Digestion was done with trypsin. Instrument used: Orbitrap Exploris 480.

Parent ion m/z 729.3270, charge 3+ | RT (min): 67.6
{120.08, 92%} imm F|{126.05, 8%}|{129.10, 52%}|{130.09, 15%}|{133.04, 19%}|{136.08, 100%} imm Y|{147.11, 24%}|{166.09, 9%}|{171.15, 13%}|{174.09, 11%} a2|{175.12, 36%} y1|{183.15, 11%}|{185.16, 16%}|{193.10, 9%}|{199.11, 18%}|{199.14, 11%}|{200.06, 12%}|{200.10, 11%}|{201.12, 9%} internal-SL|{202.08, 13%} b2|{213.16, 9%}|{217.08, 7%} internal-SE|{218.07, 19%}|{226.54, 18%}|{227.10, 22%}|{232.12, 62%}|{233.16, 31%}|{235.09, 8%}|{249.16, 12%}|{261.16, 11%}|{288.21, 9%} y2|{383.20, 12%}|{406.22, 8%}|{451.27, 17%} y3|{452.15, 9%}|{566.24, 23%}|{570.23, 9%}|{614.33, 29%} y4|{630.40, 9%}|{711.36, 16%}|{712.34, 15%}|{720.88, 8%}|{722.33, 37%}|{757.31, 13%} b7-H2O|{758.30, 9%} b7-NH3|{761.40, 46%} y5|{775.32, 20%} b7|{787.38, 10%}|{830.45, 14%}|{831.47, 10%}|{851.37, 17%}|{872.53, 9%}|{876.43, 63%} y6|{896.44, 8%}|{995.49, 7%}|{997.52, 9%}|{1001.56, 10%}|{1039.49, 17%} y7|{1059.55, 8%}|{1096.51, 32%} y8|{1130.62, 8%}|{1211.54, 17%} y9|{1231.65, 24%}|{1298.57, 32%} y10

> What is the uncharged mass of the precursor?
2184.959 Da, which is the difference m/z − 1.00728 multiplied by 3.

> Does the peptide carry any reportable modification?
No, there is none to report.

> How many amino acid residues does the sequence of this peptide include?
18 residues.

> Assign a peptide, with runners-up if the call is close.
NSEKDNSLSDGYDFYYIR
How sure: 99%
Further peaks fit a co-eluting peptide: FLYLHGVIDNC(cam)EGVC(cam)C(cam)VK [z=3] - y1 147.11, b2 261.16, y3 406.22, y4 566.24, y6 722.33, b7 830.45, y7 851.37